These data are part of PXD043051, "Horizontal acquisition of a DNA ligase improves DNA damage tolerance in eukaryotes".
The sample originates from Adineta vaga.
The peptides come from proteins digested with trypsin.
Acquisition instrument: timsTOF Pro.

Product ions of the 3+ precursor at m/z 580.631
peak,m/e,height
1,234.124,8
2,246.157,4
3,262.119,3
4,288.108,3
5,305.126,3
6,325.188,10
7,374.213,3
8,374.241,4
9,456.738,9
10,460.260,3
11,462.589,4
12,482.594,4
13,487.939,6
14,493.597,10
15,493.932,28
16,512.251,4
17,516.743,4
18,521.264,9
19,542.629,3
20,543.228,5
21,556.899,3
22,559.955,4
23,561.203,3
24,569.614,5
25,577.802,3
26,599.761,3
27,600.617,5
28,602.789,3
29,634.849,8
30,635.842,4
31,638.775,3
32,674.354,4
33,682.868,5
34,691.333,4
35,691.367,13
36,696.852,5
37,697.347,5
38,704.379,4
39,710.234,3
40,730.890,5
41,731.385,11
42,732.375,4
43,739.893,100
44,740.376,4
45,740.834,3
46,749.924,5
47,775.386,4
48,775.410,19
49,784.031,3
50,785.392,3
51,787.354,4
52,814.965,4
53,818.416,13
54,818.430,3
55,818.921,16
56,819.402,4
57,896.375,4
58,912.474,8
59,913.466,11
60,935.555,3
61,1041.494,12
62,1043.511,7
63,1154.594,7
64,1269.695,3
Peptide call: NFPNLIEHTIEWAR
Reliability: confident, 99%
Competing matches: none
PTMs: none
Chemical formula: C80H118N22O22
Bond coverage: 8 of 13
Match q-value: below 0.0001
Observed mass: 1738.871 Da
Order taken from the database: N1-F2, N4-L5, I10-W12, A13-R14
Assigned peaks: y2 246.157, y5 674.354, y6 775.410, y7 912.474, y7++ 456.738, y8++ 521.264, y9 1154.594, y9++ 577.802, y11++ 691.367, y12++ 739.893, y12+++ 493.597, b2 262.119, y8-H2O++ 512.251, y12-H2O++ 730.890, y12-NH3++ 731.385, a2 234.124, internal PNL 325.188